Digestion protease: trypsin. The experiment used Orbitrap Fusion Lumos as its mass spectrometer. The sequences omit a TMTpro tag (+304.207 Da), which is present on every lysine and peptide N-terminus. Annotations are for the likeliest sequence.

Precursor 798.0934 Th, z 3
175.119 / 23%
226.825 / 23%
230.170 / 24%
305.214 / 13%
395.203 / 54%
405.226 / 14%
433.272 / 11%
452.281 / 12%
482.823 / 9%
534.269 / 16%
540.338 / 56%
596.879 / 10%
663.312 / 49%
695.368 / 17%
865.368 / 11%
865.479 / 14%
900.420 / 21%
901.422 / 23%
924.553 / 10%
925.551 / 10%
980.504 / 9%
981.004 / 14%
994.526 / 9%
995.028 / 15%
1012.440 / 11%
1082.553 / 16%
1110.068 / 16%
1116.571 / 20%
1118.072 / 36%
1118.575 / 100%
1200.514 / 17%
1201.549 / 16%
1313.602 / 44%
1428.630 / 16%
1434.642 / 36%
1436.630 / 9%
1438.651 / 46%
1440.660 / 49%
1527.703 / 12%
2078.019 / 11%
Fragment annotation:
175.119: y1+
405.226: y3+
534.269: y4+
663.312: y5+
865.368: y7+
1012.440: y8+
1200.514: y10+
1313.602: y11+
1428.630: y12+
1527.703: y13+
980.504: y14++
433.272: b1+
482.823: b3++
540.338: b4++
596.879: b5++
865.479: b10++
994.526: b12++
305.214: intact tag
981.004: y14++ M+1
995.028: b12++ M+1
Rank 1: QKVDLSTFSDEEVMR
Posterior probability: 99%
PTMs: only the fixed ones
Chemical formula: C91[13C]14H172N22[15N]4O34S
Monoisotopic mass: 2391.2601 Da
Intensity explained: 41%
Bond coverage: 11 of 14
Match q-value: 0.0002
Order not shown by the fragments: S6-T7, S9-D10, V13-M14